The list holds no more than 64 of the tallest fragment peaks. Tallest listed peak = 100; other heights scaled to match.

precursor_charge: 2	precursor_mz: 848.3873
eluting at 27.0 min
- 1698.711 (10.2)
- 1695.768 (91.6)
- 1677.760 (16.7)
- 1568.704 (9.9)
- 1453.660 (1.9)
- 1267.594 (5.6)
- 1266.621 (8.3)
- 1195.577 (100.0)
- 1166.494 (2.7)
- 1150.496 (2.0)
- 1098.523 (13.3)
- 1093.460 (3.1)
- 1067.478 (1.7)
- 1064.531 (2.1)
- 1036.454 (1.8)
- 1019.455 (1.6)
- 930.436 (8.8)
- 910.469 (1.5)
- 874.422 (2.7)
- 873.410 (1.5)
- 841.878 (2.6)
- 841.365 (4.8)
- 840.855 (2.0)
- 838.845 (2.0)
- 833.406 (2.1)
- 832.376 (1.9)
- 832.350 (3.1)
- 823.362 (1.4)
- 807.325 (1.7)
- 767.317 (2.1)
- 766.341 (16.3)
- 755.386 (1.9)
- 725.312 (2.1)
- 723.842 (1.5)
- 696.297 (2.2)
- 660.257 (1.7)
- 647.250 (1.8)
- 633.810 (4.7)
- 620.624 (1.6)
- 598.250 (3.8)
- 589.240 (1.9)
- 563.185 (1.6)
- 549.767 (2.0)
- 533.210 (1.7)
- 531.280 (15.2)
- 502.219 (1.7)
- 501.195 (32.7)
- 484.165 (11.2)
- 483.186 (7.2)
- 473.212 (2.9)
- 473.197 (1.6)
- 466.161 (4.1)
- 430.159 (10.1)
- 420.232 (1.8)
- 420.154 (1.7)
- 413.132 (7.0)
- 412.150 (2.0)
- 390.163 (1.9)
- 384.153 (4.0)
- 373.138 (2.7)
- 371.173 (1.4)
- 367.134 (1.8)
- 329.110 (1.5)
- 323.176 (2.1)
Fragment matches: y5 (531.280) | y8 +PC[+71.0371]A (873.410) | y9 +G (930.436) | y11 +PA (1098.523) | y11^2 (549.767) | y12 +P (1195.577) | y13 +A (1266.621) | y13^2 (633.810) | b4 (430.159) | b5 +A (501.195) | b6 +P (598.250) | b8 +PA (766.341) | b9 +G (823.362) | b4-H2O (412.150) | b4-NH3 (413.132) | b5-H2O (483.186) | b5-NH3 (484.165) | a5 (473.197) | precursor (1695.768) | internal DGEA (373.138)
Candidate sequences:
- QDGEAPPAGPC[+71.0371]APATDK | strong, 90%
PTMs: propionamide on C11 | Theoretical neutral mass: 1694.7570 Da | Mass error: +1.8 ppm | Explained intensity: 73% | Protein: CRACD-like protein (CRACDL, Q6NV74) | Protein's organism: Homo sapiens | Order not fixed by the main ion series: Q1-E4, P7-A8, P10-A12, P13-K17

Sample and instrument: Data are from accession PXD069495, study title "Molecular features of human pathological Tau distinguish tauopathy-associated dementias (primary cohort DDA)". Sample: Homo sapiens. Sample conditions: material: cerebral cortex; clinical group: chronic traumatic encephalopathy; extract: sarkosyl-insoluble fraction. Protease: trypsin. The instrument was timsTOF Pro.